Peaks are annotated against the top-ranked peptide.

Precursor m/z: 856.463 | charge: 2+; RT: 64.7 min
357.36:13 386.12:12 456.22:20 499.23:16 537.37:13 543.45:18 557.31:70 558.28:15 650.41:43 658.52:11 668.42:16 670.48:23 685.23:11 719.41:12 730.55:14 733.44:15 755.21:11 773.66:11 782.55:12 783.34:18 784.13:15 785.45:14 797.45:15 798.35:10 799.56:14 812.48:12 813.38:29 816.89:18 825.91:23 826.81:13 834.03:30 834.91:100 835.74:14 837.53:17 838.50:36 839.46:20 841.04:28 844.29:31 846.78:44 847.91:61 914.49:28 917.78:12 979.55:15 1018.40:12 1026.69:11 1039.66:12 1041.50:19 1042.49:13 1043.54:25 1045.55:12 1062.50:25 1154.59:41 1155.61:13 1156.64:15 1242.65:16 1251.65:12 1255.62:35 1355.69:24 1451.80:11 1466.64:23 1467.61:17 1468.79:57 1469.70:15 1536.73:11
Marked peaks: no assignments
Peptide call: no peptide assigned
Neutral mass: 1710.911 Da

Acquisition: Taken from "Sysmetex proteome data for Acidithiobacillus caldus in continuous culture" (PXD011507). The sample is from Acidithiobacillus caldus. Protease: trypsin. The measurements used LTQ Orbitrap Elite as the mass spectrometer and CID for fragmentation. Expect fragment mass errors of up to 0.5 m/z.